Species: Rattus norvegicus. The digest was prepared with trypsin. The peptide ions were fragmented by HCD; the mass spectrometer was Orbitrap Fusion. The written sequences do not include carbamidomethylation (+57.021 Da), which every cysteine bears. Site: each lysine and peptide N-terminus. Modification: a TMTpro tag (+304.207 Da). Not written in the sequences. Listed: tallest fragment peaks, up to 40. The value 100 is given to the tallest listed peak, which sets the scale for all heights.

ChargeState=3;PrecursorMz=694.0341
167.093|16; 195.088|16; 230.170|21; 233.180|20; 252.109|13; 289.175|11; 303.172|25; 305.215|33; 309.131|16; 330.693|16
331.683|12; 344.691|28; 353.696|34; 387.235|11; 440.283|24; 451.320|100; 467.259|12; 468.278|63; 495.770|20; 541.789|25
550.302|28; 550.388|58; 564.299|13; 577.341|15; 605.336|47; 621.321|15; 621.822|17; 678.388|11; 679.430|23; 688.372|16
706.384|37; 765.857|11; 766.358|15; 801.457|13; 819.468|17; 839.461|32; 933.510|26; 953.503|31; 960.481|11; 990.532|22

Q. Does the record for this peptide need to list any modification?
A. Nope.

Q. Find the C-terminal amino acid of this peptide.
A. K, that is, lysine.

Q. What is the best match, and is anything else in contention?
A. YHTINGHNCEVK
Match confidence: 99%

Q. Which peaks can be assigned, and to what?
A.
int. GH-CO	167.093
int. GH	195.088
int. HN	252.109
b2++	303.172
whole tag	305.215
int. NGH	309.131
b3-H2O++	344.691
b3++	353.696
a1+	440.283
y1+	451.320
b5++	467.259
b1+	468.278
b6++	495.770
y2+	550.388
b7++	564.299
a2+	577.341
b2+	605.336
b8++	621.321
b8++ isotope	621.822
a3+	678.388
y3+	679.430
b3+	706.384
b10++	765.857
b10++ isotope	766.358
b4-H2O+	801.457
b4+	819.468
y4+	839.461
b5+	933.510
y5+	953.503
b6+	990.532

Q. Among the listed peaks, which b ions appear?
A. b1, b2, b3, b4, b5, b6, b7, b8 and b10.

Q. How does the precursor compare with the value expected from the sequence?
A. Against the calculated m/z of 694.0345, the error is -0.6 ppm.

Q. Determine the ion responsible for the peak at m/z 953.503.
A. The m/z 953.503 peak is y5+, meaning the last 5 residues (NCEVK), charge 1+.